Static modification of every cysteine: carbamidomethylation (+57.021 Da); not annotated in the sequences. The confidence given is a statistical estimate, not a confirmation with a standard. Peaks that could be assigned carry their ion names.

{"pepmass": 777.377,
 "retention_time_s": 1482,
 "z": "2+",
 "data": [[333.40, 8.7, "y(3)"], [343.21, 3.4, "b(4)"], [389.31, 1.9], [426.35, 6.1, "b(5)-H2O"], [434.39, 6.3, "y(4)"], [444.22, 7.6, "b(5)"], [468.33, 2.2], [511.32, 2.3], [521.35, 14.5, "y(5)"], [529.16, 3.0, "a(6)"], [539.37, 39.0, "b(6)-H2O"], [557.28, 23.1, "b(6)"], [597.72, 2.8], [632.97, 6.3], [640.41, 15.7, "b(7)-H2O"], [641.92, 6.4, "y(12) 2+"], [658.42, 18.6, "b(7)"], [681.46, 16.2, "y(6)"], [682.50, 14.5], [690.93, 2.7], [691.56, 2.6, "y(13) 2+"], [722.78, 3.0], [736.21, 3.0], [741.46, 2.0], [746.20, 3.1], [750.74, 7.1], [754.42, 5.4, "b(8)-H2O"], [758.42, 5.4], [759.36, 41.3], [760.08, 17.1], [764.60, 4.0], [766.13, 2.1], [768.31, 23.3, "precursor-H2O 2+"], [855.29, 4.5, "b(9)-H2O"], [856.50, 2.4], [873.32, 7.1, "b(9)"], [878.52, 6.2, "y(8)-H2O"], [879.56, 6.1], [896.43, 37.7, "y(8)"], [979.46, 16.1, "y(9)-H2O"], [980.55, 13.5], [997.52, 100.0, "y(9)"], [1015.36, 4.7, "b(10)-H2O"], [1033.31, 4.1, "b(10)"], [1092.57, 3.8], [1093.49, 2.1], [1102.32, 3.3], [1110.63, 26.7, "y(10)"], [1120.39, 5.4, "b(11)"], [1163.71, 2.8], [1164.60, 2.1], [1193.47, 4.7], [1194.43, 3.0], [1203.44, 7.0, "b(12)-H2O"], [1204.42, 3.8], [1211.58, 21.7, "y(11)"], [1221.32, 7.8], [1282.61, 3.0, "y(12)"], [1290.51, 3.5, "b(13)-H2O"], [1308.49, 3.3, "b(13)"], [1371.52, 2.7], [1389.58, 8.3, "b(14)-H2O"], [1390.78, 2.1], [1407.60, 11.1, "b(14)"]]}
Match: GDVATITNTCSTSVK, probability 99%
Mods: only the fixed ones
Formula: C62H108N18O26S
Explained intensity: 72%
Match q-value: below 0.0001
Neutral mass: 1552.739 Da

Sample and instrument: The sample is from Verticillium longisporum. The sample: strain: Vl43; material: culture supernatant (exoproteome); medium: simulated xylem medium; time: 4 days in test medium after 4 days pre-culture. The proteins had been digested by trypsin. Acquisition details: instrument LTQ Orbitrap Velos, fragmentation CID. Expect fragment mass errors of up to 0.5 m/z.